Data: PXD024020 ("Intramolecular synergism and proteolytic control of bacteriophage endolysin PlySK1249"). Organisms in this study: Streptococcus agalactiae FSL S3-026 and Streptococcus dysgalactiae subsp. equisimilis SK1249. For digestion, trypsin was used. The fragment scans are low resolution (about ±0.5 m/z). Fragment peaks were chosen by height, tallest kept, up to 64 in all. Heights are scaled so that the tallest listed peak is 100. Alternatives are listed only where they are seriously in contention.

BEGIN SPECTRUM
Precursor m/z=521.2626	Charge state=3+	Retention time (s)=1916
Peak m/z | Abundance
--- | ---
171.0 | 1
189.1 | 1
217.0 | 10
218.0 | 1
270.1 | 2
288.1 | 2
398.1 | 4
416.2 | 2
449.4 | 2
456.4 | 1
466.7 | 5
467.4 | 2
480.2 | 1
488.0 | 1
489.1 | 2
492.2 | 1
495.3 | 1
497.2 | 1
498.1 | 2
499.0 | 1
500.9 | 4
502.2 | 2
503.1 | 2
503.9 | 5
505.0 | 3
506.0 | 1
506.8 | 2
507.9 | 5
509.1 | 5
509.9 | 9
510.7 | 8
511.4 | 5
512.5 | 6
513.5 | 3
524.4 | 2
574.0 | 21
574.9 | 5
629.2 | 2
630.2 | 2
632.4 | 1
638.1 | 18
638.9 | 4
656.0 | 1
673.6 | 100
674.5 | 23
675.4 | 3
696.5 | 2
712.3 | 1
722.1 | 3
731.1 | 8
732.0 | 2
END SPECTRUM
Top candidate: TDAQVDATKENLEK [99%]
PTMs: none
Formula: C64H108N18O27
Share of listed intensity explained: 56%
Bonds covered: 5 of 13
Ions assigned:
217.0  b2
288.1  b3
398.1  b4-H2O
466.7  y8(2+)
574.0  y10(2+)
638.1  y11(2+)
673.6  y12(2+)
731.1  y13(2+)